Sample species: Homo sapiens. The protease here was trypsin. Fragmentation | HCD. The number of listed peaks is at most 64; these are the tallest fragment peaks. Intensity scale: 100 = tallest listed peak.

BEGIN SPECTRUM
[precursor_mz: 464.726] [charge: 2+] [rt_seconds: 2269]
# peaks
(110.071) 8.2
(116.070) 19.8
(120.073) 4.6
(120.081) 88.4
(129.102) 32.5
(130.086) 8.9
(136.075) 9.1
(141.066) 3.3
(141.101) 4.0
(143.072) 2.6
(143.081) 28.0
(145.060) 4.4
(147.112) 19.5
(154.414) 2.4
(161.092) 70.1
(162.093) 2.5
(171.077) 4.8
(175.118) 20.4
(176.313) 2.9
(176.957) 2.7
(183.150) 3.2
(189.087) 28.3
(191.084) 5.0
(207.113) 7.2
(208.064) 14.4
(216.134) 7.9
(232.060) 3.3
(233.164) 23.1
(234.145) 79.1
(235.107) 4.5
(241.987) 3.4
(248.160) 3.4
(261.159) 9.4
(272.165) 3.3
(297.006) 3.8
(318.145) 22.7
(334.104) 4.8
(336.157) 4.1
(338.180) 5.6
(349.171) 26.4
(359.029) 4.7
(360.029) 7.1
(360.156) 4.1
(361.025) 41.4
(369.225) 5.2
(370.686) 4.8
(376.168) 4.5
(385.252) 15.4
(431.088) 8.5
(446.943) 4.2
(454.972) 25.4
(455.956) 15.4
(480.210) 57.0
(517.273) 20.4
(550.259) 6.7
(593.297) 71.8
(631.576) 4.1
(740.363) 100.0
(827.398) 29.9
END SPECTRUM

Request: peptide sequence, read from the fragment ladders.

The precursor, m/z 464.726 with charge state 2+, has neutral mass 927.437 Da.

Starting from water plus a proton (19.018), the y series reads from the C-terminus:
y1 147.112: +128.094 = K
y2 234.145: +87.033 = S
y3 349.171: +115.026 = D
y4 480.210: +131.039 = M
y5 593.297: +113.087 = L/I
y6 740.363: +147.066 = F
y7 827.398: +87.035 = S
How far from the last y ion to MH+? 101.05 = T

For the b series, read from the N-terminus and start from a proton (1.007):
b2 189.087: +188.080 = maybe G + M, or S + T; order not shown
b3 336.157: +147.070 = F

The matching peptide is TSFLMDSK; 927.437 Da is its calculated mass. The masses do not tell L from I, so that choice is not read from the ladders.

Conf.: confident, 99%
Explained peaks:
740.363 y6
120.081 imm(F)
234.145 y2
593.297 y5
161.092 a2
480.210 y4
129.102 y1-H2O
827.398 y7
189.087 b2
349.171 y3
233.164 int. FL-CO
318.145 b3-H2O
147.112 y1
261.159 int. FL
130.086 y1-NH3
216.134 y2-H2O
207.113 int. SF-CO
171.077 b2-H2O
370.686 y6++
334.104 int. MDS
235.107 int. SF
336.157 b3
360.156 int. LMD